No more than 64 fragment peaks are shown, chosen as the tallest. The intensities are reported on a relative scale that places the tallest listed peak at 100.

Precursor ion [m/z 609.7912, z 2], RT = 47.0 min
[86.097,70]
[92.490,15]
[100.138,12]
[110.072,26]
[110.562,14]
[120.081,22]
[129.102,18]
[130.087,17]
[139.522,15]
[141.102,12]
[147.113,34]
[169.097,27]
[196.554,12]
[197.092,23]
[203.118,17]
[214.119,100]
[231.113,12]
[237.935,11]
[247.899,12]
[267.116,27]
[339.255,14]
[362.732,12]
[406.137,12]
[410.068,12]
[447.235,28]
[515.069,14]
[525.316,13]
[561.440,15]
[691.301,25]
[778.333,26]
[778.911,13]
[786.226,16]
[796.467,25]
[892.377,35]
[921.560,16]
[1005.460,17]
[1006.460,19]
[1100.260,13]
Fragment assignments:
147.11	y1
447.24	y4
691.30	y6
778.33	y7
892.38	y8
1005.46	y9
214.12	b2
129.10	y1-H2O
130.09	y1-NH3
197.09	b2-NH3
86.10	imm(L/I)
1006.46	y9 M+1
Proposed peptides:
1. VNLNSDEGGWK (confidence 99%)
PTMs: none
Elemental formula: C52H79N15O19
Monoisotopic mass: 1217.5677 Da
Intensity explained: 50%
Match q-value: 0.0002
Protein match: Mono-ADP ribosylhydrolase 1 (MACROD1, A0A671X5Q7)
Protein positions: 125-135
Order not shown by the fragments: V1-N2, D6-E7, G8-W10

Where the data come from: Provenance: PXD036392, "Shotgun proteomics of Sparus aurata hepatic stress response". The material is from Sparus aurata. Label-free shotgun proteomics of gilthead seabream liver to characterise the hepatic stress response. Three separate trials (overcrowding, repeated net handling with air exposure, and hypoxia) each compared a control group with a challenged group in triplicate tanks, with two fish sampled per tank. The digestion used trypsin. The mass spectrometer was Q Exactive.